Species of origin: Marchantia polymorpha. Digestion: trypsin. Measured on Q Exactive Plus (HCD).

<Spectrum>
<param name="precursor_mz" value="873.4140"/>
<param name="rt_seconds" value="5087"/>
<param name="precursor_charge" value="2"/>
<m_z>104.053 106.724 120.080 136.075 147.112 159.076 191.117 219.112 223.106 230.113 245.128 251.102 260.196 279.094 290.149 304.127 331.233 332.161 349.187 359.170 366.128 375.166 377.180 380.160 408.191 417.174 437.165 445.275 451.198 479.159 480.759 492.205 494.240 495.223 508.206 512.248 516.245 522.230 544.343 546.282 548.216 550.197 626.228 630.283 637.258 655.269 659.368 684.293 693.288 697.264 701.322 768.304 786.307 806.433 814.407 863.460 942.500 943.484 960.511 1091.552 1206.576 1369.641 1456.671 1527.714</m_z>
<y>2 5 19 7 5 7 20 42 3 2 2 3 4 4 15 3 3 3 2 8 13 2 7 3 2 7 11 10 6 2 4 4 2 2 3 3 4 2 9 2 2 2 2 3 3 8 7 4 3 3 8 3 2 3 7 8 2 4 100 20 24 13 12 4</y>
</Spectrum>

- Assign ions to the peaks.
  147.112: y1 +K
260.196: y2 +I
331.233: y3 +A
445.275: y4 +N
544.343: y5 +V
659.368: y6 +D
806.433: y7 +F
863.460: y8 +G
960.511: y9 +P
480.759: y9++
1091.552: y10 +M
546.282: y10++
1206.576: y11 +D
1369.641: y12 +Y
1456.671: y13 +S
1527.714: y14 +A
219.112: b2 +FA
290.149: b3 +A
377.180: b4 +S
655.269: b6 +YD
786.307: b7 +M
942.500: y9-H2O
943.484: y9-NH3
359.170: b4-H2O
522.230: b5-H2O
637.258: b6-H2O
768.304: b7-H2O
191.117: a2
349.187: a4
159.076: internal-AS
223.106: internal-SY-CO
230.113: internal-AAS
251.102: internal-SY
279.094: internal-YD
366.128: internal-SYD
417.174: internal-PGFD
437.165: internal-ASYD
516.245: internal-PGFDV
630.283: internal-PGFDVN
104.053: imm. M
120.080: imm. F
136.075: imm. Y

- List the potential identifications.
  FAASYDMPGFDVNAIK
Est. probability: 0.99

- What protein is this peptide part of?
  Serine hydroxymethyltransferase (AXG93_313s1130, A0A176VGA1), residues 453 to 468.

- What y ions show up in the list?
  y1, y2, y3, y4, y5, y6, y7, y8, y9, y10, y11, y12, y13 and y14.

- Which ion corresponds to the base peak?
  The peak at m/z 960.511 is y9: the last 9 residues (PGFDVNAIK), charge 1+.

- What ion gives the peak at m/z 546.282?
  The annotation at m/z 546.282 is y10++, which stands for the last 10 residues (MPGFDVNAIK), charge 2+.